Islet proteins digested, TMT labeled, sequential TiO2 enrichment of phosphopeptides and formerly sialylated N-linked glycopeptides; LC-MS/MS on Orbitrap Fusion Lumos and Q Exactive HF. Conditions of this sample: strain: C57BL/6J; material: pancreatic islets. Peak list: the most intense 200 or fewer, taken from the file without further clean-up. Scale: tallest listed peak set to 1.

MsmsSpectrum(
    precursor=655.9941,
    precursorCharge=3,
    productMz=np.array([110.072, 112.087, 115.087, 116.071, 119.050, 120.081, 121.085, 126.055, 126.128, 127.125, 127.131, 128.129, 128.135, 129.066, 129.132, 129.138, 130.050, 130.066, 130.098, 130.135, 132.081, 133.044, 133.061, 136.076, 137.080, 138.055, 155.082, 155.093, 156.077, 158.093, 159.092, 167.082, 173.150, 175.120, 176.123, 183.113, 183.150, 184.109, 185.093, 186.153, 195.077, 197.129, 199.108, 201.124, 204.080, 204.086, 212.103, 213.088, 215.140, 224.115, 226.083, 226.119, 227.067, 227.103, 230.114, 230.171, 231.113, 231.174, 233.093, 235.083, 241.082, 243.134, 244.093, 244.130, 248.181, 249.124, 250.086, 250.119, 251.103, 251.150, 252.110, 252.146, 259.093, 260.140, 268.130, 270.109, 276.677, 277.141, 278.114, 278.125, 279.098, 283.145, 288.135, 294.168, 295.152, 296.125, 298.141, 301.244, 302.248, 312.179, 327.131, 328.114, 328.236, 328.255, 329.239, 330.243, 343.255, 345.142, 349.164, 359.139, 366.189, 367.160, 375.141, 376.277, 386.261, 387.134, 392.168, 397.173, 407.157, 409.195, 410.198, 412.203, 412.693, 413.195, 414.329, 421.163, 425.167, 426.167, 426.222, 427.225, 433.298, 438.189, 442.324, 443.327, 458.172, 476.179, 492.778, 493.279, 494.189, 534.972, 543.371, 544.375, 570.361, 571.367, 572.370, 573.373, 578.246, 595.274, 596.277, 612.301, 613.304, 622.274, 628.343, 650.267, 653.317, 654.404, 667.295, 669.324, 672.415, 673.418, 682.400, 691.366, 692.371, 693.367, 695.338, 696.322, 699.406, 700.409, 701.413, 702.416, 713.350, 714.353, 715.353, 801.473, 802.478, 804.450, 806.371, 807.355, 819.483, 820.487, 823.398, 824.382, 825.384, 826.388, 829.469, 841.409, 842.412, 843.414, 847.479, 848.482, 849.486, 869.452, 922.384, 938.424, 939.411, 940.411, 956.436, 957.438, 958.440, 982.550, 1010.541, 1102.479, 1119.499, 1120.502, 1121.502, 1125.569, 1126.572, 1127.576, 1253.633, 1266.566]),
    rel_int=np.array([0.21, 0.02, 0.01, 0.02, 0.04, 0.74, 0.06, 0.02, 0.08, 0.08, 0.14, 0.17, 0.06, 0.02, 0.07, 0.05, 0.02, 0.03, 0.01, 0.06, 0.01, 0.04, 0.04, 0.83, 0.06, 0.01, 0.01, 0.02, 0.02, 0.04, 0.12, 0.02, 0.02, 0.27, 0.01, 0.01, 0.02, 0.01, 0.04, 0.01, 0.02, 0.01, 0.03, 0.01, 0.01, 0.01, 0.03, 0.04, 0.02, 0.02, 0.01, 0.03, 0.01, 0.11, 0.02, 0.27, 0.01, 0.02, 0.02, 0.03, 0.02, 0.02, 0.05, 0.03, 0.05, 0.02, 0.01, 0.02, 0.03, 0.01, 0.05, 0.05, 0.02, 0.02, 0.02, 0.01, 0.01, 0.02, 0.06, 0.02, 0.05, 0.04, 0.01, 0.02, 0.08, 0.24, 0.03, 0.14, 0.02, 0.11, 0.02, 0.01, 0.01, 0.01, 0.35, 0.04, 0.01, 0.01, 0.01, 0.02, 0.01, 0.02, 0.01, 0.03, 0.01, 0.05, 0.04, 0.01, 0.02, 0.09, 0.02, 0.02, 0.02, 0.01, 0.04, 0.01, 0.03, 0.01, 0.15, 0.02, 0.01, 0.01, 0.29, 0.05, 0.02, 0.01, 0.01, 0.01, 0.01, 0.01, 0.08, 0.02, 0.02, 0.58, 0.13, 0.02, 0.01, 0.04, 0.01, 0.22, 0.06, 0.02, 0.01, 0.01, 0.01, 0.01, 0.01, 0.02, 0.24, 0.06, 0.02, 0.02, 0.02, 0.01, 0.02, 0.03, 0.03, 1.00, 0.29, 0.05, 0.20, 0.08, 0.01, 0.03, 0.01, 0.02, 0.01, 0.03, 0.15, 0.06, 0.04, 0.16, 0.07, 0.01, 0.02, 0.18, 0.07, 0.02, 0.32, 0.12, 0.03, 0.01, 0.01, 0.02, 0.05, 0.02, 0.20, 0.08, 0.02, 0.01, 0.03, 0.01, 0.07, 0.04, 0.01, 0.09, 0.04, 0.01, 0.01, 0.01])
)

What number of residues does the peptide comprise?
13 residues long.

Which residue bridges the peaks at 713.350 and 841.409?
The interval measures 128.059 and matches glutamine (Q), residue mass 128.059.

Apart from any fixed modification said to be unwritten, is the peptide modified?
Yes. To report: a TMT 6/10/11-plex tag on the N-terminus and deamidation on N7.

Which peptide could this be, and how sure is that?
[TMT6plex]-VIEEFYN[Deamidated]QTWNHR (prob. 99%)

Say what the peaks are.
mz,ion
110.072,H immonium
112.087,R-NH3 immonium
120.081,F immonium
121.085,F immonium isotope
126.128,reporter
127.125,reporter
127.131,reporter
128.129,reporter
128.135,reporter
129.132,reporter
129.138,reporter
130.135,reporter
136.076,Y immonium
137.080,Y immonium isotope
158.093,y(1)-NH3
159.092,W immonium
175.120,y(1)
176.123,y(1) isotope
212.103,int. QT-H2O
215.140,int. IE-CO
224.115,int. NH-CO
230.114,int. QT
230.171,whole tag
231.174,whole tag isotope
241.082,int. EE-H2O
243.134,int. IE
244.093,int. N[Deamidated]Q
251.103,int. YN[Deamidated]-CO
252.110,int. NH
259.093,int. EE
260.140,int. TW-CO
279.098,int. YN[Deamidated]
288.135,int. TW
294.168,y(2)-H2O
295.152,y(2)-NH3
298.141,y(4)-NH3 2+
301.244,a(1)
302.248,a(1) isotope
312.179,y(2)
327.131,int. N[Deamidated]QT-H2O
329.239,b(1)
330.243,b(1) isotope
345.142,int. N[Deamidated]QT
407.157,int. YN[Deamidated]Q
409.195,y(3)-NH3
410.198,y(3)-NH3 isotope
412.203,y(6)-H2O 2+
412.693,y(6)-NH3 2+
413.195,y(6)-NH3 2+ isotope
414.329,a(2)
426.167,int. FYN[Deamidated]
426.222,y(3)
427.225,y(3) isotope
438.189,int. WNH
442.324,b(2)
443.327,b(2) isotope
543.371,a(3)
544.375,a(3) isotope
571.367,b(3)
572.370,b(3) isotope
573.373,b(3) 2nd isotope
595.274,y(4)-NH3
596.277,y(4)-NH3 isotope
612.301,y(4)
613.304,y(4) isotope
672.415,a(4)
673.418,a(4) isotope
682.400,b(4)-H2O
695.338,y(5)-H2O
696.322,y(5)-NH3
700.409,b(4)
701.413,b(4) isotope
702.416,b(4) 2nd isotope
713.350,y(5)
714.353,y(5) isotope
715.353,y(5) 2nd isotope
819.483,a(5)
820.487,a(5) isotope
823.398,y(6)-H2O
824.382,y(6)-NH3
825.384,y(6)-NH3 isotope
826.388,y(6)-NH3 2nd isotope
829.469,b(5)-H2O
841.409,y(6)
842.412,y(6) isotope
843.414,y(6) 2nd isotope
847.479,b(5)
848.482,b(5) isotope
849.486,b(5) 2nd isotope
938.424,y(7)-H2O
939.411,y(7)-NH3
940.411,y(7)-NH3 isotope
956.436,y(7)
957.438,y(7) isotope
958.440,y(7) 2nd isotope
982.550,a(6)
1010.541,b(6)
1102.479,y(8)-NH3
1119.499,y(8)
1120.502,y(8) isotope
1121.502,y(8) 2nd isotope
1125.569,b(7)
1126.572,b(7) isotope
1127.576,b(7) 2nd isotope
1253.633,b(8)
1266.566,y(9)

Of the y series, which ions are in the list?
y1, y2, y3, y4, y5, y6, y7, y8 and y9.

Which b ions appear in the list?
b1, b2, b3, b4, b5, b6, b7 and b8.

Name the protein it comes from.
Solute carrier family 2, facilitated glucose transporter member 1 (Slc2a1, P17809), residues 39 to 51.